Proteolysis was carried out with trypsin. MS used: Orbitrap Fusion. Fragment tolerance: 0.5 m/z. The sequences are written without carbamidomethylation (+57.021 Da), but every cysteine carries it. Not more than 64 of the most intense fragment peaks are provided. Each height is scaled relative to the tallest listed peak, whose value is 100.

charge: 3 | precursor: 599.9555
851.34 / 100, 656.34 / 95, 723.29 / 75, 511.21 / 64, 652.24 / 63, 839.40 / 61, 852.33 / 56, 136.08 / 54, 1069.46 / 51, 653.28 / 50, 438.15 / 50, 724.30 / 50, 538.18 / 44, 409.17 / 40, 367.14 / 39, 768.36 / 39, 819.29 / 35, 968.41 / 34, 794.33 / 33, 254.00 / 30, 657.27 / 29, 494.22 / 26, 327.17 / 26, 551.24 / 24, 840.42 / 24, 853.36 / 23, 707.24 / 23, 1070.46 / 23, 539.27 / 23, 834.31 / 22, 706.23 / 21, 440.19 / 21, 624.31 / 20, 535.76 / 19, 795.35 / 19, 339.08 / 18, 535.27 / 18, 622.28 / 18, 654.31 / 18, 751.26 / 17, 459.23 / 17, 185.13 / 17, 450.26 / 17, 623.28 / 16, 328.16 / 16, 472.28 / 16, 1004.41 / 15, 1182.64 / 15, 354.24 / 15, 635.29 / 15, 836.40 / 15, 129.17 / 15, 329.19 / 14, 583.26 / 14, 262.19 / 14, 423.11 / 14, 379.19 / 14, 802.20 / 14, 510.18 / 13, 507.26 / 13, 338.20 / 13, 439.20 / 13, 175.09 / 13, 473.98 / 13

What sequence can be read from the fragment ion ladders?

Charge 3+ and m/z 599.9555 put the neutral mass of the precursor at 1796.845 Da.

From the C-terminus, the y series, with water plus one proton (19.018) as its origin:
y1 175.09: +156.07 = R
y2 262.19: +87.10 = S
y3 409.17: +146.98 = F
y4 538.18: +129.01 = E
y5 652.24: +114.06 = N
y6 723.29: +71.05 = A
y7 794.33: +71.04 = A
y8 851.34: +57.01 = G
End of the y ladder to MH+: 946.51 = a stretch that the mass alone does not identify

The b series is read from the N-terminus and starts from a proton (1.007):
b? 656.34: +655.33 = a stretch that the mass alone does not identify
b? 819.29: +162.95 = Y
b? 1004.41: +185.12 = a gap consistent with A + N, or G + K/Q

b 819.29 plus y 851.34 differs from the neutral mass plus two protons by 128.23 = K/Q

What the steps support is <gap 655.33>Y(K/Q)GAANEFSR; they leave the rest open.

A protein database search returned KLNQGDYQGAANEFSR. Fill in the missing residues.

KLNQGD weighs 655.329, for the gap of 655.33.
Whole peptide: calculated 1796.844 Da, measured 1796.845.

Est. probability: 0.99
Matched peaks:
immonium Y: 136.08
y1: 175.09
y2: 262.19
b3-18: 338.20
y3: 409.17
y4: 538.18
y5: 652.24
b6: 656.34
b6 M+1: 657.27
y6-17: 706.23
y6: 723.29
y7: 794.33
y7 M+1: 795.35
b7: 819.29
y8-17: 834.31
y8: 851.34
y8 M+1: 852.33
b9: 1004.41